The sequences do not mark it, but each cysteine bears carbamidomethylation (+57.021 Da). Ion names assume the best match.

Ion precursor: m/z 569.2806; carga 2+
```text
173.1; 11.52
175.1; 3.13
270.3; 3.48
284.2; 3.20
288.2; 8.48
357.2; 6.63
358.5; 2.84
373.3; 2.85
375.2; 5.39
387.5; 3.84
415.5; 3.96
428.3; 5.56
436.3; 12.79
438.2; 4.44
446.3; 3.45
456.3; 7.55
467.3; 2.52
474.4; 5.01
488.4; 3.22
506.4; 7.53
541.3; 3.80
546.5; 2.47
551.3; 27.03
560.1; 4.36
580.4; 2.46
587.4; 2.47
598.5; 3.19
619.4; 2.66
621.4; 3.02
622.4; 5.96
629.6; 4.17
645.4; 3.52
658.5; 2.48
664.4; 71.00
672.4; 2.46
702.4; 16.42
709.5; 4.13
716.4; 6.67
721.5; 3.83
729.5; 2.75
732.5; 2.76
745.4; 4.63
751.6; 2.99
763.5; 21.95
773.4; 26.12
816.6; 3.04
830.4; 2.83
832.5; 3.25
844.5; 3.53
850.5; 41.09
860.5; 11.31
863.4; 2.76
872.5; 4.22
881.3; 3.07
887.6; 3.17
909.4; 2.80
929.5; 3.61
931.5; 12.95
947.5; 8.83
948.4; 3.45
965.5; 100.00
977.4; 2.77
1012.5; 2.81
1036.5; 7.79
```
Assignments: b2 (173.1), y1 (175.1), b3 (288.2), b4-H2O (357.2), b4 (375.2), y3 (436.3), a5 (446.3), b5-H2O (456.3), y4 (551.3), b6 (587.4), y5 (664.4), b7 (702.4), y6-H2O (745.4), y6 (763.5), b8 (816.6), y7-H2O (832.5), y7 (850.5), y8-H2O (947.5), y8 (965.5), y9 (1036.5)
Sequence: TADSVIDNFR
Estimated probability: 99%
PTMs: none
Monoisotopic mass: 1136.5462 Da
Share of listed intensity explained: 65%
Bond coverage: 9 of 9
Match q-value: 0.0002

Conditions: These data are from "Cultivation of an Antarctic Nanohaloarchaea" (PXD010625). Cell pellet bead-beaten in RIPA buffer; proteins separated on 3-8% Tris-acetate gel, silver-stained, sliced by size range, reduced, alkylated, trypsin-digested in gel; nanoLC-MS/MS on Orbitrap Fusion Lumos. Conditions of this sample: run type: fraction series; organism: Candidatus Nanohaloarchaeum antarcticus with Halorubrum lacusprofundi (enrichment co-culture); material: cells (whole cell protein extract); extract: SDS-PAGE gel slice, in-gel trypsin digest; fraction: gel slice 95-175 kDa. Digestion was done with trypsin. Measured on Orbitrap Fusion Lumos. MS2 resolution: low (0.5 m/z tolerance).